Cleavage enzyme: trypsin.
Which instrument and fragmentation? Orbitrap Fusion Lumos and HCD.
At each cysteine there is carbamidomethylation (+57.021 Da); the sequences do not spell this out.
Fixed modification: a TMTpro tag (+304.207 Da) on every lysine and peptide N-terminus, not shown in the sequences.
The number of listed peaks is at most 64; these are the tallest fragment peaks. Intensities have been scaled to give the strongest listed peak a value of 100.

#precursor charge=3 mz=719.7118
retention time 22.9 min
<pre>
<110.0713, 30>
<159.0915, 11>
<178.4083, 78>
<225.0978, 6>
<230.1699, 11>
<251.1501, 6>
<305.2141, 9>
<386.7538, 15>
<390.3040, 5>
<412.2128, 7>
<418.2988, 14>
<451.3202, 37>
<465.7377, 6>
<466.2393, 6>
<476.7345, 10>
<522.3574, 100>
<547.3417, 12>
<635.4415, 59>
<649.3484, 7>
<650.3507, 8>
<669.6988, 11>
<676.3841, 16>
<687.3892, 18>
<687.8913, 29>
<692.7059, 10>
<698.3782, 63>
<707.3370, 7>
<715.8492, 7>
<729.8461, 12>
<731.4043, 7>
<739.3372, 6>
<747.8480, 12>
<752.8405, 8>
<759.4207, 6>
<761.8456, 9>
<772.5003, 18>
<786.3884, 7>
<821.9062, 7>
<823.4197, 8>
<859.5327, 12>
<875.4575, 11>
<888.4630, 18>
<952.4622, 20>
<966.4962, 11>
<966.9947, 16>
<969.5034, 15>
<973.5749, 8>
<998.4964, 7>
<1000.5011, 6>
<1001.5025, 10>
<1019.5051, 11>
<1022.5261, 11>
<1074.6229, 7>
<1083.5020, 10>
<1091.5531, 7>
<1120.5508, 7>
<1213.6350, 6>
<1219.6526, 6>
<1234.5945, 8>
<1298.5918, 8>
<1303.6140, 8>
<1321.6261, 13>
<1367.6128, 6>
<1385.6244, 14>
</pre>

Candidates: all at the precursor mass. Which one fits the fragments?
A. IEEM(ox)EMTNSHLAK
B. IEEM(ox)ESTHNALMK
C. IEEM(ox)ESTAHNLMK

A = IEEM(ox)EMTNSHLAK.

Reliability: 99%
Marked peaks: {"110.0713": "immonium H", "225.0978": "internal SH", "251.1501": "internal HL", "305.2141": "cleaved tag", "386.7538": "y4^2", "390.3040": "a1", "418.2988": "b1", "451.3202": "y1", "522.3574": "y2", "547.3417": "b2", "635.4415": "y3", "676.3841": "b3", "698.3782": "precursor-CH4SO^3", "752.8405": "b10-H2O^2", "759.4207": "b4-CH4SO", "761.8456": "b10^2", "772.5003": "y4", "823.4197": "b4", "859.5327": "y5", "888.4630": "b5-CH4SO", "952.4622": "b5", "973.5749": "y6", "1019.5051": "b6-CH4SO", "1074.6229": "y7", "1083.5020": "b6", "1120.5508": "b7-CH4SO", "1234.5945": "b8-CH4SO", "1298.5918": "b8", "1321.6261": "b9-CH4SO", "1367.6128": "b9-H2O", "1385.6244": "b9"}